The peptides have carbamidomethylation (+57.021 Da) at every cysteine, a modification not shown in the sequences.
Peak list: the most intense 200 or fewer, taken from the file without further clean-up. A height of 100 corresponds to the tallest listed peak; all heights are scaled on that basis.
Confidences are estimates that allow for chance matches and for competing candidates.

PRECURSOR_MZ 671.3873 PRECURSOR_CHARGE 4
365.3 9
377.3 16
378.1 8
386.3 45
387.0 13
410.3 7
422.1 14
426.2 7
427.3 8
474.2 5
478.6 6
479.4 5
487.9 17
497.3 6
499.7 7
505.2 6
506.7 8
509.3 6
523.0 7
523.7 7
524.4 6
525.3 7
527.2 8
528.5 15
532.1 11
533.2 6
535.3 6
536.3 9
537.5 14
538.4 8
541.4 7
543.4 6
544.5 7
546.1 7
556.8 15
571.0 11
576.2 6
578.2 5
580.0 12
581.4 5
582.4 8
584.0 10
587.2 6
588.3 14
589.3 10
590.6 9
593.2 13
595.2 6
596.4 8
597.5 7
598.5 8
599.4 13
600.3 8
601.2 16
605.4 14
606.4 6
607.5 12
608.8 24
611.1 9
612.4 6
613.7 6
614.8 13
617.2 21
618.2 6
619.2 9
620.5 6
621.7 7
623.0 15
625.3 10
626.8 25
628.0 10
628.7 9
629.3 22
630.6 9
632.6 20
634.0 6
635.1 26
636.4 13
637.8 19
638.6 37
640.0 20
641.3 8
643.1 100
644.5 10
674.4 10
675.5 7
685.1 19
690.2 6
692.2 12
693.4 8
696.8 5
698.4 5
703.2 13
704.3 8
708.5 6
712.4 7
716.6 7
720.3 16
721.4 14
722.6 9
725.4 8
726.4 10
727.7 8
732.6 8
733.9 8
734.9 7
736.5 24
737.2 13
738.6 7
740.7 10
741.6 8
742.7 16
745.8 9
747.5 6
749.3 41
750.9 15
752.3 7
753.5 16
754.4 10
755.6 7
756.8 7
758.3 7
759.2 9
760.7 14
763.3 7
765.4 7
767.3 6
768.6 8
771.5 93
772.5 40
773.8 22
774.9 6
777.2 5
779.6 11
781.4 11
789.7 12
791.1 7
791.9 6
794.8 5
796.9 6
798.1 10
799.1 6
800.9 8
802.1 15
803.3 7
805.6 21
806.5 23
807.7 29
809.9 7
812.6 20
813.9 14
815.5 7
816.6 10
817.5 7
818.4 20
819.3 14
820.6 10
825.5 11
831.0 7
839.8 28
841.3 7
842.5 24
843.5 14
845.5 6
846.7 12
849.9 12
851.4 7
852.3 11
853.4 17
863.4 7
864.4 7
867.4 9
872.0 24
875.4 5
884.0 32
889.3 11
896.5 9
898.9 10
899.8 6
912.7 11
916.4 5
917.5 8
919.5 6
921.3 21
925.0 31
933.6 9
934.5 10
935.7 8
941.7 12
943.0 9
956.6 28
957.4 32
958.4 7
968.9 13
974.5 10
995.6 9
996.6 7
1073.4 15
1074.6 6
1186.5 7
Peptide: DM(+15.99)RQTVAVGVIKAVEKVAPGAAKVTK 0.99
Precursor error: -2.3 ppm
Precursor neutral mass: 2681.520 Da
Termini: one end was not made by the enzyme
Peak annotations: 386.3 = y8++, 674.4 = y7, 747.5 = b6, 749.3 = y15++, 771.5 = y8, 772.5 = y8 13C, 805.6 = y16++, 807.7 = b15++ or y24+++, 818.4 = b7, 842.5 = y9, 843.5 = y9 13C, 884.0 = y18++, 917.5 = b8, 921.3 = b17++, 941.7 = y10, 956.6 = b18++ or b9-H2O, 957.4 = b9-NH3, 958.4 = b9-NH3 13C, 974.5 = b9, 1073.4 = b10, 1074.6 = b10 13C

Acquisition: The specimen is from Schizosaccharomyces pombe OY26. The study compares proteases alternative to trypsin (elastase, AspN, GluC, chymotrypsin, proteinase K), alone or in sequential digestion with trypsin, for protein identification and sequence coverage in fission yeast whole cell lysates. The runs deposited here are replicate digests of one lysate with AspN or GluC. Recorded for this sample: strain: oy26; material: whole cell lysate; extract: in-gel digest with AspN. The protease here was Asp-N. Which instrument and fragmentation? LTQ Orbitrap Elite and CID. Fragments were measured at unit resolution, so match them within 0.5 m/z.